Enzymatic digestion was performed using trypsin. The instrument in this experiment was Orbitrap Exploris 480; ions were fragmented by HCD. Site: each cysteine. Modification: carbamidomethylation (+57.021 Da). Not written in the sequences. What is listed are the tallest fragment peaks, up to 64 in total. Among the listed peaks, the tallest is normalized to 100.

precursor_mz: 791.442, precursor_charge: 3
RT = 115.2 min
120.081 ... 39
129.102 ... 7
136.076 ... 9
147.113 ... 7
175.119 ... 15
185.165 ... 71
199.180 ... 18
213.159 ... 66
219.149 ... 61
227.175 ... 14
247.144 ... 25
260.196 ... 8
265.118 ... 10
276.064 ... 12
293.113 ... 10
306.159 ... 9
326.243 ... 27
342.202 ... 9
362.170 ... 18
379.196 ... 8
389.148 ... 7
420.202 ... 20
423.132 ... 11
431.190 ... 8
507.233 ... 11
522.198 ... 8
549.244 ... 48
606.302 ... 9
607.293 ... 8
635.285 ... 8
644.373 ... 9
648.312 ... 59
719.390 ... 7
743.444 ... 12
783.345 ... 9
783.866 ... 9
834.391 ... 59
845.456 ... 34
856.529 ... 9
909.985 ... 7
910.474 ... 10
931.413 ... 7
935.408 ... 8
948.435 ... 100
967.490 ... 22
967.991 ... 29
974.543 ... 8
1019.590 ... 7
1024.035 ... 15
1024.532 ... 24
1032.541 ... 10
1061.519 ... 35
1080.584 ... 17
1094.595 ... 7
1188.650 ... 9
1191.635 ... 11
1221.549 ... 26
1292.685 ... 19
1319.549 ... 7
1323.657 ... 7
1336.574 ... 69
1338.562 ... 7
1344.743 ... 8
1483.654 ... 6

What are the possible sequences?
VILLDEPFTGVDVKTEDQIIK
Confidence: 90%

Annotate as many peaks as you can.
147.11 = y1 | 260.20 = y2 | 974.54 = y8 | 1188.65 = y10 | 1344.74 = y12 | 845.46 = y15^2+ | 909.99 = y16^2+ | 967.49 = y17^2+ | 1024.04 = y18^2+ | 1080.58 = y19^2+ | 213.16 = b2 | 326.24 = b3 | 129.10 = y1-H2O | 185.17 = a2 | 342.20 = internal-LLD | 120.08 = immonium F | 967.99 = y17^2+ isotope | 1024.53 = y18^2+ isotope
Apparently also in the isolation window: VFDCLNWVENMR [z=2] - 175.12 = y1 | 247.14 = b2 | 306.16 = y2 | 362.17 = b3 | 420.20 = y3 | 522.20 = b4 | 549.24 = y4 | 635.29 = b5 | 648.31 = y5 | 834.39 = y6 | 935.41 = b7 | 948.44 = y7 | 1061.52 = y8 | 1221.55 = y9 | 1336.57 = y10 | 1483.65 = y11